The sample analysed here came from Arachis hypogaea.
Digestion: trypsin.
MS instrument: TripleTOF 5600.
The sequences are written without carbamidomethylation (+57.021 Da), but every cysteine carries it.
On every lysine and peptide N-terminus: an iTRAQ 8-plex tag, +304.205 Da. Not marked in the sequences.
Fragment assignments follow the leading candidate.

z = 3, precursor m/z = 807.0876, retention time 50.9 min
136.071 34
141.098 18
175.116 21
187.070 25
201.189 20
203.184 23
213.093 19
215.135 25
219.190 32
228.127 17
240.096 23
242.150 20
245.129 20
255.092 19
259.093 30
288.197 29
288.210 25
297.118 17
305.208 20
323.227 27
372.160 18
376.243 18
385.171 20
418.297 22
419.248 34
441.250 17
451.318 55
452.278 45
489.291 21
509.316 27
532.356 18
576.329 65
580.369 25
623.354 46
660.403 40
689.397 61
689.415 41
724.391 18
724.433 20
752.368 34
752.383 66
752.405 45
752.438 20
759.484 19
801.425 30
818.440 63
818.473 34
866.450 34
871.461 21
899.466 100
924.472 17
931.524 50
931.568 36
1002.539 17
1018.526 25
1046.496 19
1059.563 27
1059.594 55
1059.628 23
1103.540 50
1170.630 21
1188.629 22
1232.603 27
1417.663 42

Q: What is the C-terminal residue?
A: R, arginine.

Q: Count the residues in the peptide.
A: 19 residues in total.

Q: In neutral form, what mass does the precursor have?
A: Computed: 2418.241 Da. Method: (m/z − 1.00728) × 3.

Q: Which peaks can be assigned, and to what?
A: 175.116 y1; 242.150 internal GAL; 245.129 y2-NH3; 452.278 b1; 623.354 b3; 689.397 y6; 724.391 a4; 752.368 y14-NH3^2+; 752.383 b4; 801.425 y7-NH3; 818.440 y7; 871.461 a5; 899.466 b5; 931.524 y8; 1002.539 y9; 1059.594 y10; 1103.540 b7; 1170.630 y11-NH3; 1232.603 b8; 1417.663 b10

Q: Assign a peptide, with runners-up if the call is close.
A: {"FGNEFFGEQGALELSNLSR": 0.99}

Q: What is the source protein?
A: 30S ribosomal protein (Ahy_B05g074748, A0A444YZM9), residues 101 to 119.

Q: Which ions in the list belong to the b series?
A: b1, b3, b4, b5, b7, b8 and b10.

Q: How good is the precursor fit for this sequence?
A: The error is +11.9 ppm, given a calculated m/z of 807.0780.